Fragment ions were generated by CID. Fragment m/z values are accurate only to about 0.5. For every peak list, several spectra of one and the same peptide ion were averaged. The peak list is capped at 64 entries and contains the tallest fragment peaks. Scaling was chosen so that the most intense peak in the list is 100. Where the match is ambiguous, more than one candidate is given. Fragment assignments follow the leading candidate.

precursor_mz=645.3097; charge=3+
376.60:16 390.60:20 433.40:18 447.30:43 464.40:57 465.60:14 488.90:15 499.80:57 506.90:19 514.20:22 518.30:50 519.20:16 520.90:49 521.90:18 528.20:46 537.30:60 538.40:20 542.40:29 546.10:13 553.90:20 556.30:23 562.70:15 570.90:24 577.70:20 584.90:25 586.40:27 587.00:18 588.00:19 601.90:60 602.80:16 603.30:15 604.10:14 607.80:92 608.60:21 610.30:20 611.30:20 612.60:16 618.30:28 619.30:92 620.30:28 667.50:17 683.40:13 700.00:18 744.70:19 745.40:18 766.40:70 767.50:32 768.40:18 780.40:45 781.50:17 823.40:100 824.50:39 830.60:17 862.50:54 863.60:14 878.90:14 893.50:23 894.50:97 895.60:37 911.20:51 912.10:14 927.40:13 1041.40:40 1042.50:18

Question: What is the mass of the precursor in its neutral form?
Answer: The expression (m/z − 1.00728) × 3 evaluates to 1932.907 Da.

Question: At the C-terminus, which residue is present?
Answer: Lysine [K].

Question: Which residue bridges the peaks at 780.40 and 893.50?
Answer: The gap comes to 113.10. The residue that fits is leucine or isoleucine (L/I), residue mass 113.08.

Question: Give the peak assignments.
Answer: 447.30 y4; 518.30 y5; 619.30 y6; 766.40 y7; 823.40 y8; 1041.40 y10; 862.50 y16 2+; 911.20 y17 2+; 607.80 y17 3+; 780.40 b7; 893.50 b8; 520.90 b9 2+; 556.30 b10 2+; 584.90 b11 2+; 700.00 b13-H2O 2+; 894.50 y9 or b17 2+; 519.20 y5 isotope; 620.30 y6 isotope; 767.50 y7 isotope; 781.50 b7 isotope; 824.50 y8 isotope; 1042.50 y10 isotope

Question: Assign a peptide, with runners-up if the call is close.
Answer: IPADHM(+15.99)VLM(+15.99)AGFTAGNEK
How sure: 99%

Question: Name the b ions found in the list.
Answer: b7, b8, b9, b10 and b11.

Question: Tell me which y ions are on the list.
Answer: y4, y5, y6, y7, y8, y10, y16 and y17.

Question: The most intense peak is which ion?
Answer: Ion y8 is the peak at m/z 823.40: the last 8 residues (GFTAGNEK), charge 1+.

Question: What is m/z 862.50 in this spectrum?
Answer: For m/z 862.50, the assignment is y16 2+: the last 16 residues (ADHMVLMAGFTAGNEK), charge 2+.